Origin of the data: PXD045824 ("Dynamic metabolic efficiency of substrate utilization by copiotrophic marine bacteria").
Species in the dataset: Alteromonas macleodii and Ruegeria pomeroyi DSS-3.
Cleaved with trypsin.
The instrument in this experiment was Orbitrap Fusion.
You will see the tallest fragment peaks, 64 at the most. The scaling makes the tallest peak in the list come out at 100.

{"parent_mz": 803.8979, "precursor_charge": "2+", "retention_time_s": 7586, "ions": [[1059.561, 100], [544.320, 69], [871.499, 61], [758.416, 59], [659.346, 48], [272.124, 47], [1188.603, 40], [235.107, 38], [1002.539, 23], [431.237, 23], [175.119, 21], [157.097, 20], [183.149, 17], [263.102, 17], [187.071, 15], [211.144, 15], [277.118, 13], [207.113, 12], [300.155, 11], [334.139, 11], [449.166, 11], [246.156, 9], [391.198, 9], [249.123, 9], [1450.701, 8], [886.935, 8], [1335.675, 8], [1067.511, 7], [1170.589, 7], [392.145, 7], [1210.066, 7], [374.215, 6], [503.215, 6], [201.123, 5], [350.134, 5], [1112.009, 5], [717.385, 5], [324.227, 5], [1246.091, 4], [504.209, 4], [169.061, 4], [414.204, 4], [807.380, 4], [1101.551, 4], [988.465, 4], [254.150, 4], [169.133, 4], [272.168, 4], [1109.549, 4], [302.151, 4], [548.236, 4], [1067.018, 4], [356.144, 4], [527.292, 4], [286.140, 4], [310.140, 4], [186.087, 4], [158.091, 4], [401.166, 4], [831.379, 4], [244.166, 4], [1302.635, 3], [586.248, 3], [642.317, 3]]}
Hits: {"GVDFEGMLVDLGQAR": 0.99}
Formula: C69H111N19O23S
Calculated monoisotopic mass: 1605.7821 Da
Error: -0.5 ppm
Share of listed intensity explained: 79%
Bond coverage: 13 of 14
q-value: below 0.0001
From protein: Aromatic amino acid aminotransferase (tyrB, Q5LM44)
Species: Ruegeria pomeroyi
Explained peaks: 1059.561 y10, 544.320 y5, 871.499 y8, 758.416 y7, 659.346 y6, 272.124 b3, 1188.603 y11, 235.107 internal DF-CO, 1002.539 y9, 431.237 y4, 175.119 y1, 157.097 b2, 263.102 internal DF, 187.071 internal EG, 277.118 internal FE, 334.139 internal FEG, 449.166 internal DFEG, 246.156 y2, 249.123 internal FE-CO, 1450.701 y13, 1335.675 y12, 1170.589 y11-H2O, 392.145 internal DFE, 374.215 y3, 169.061 internal EG-H2O, 302.151 internal GML, 548.236 b5, 527.292 y5-NH3, 286.140 internal DLG, 186.087 internal GQ, 158.091 y1-NH3, 642.317 y6-NH3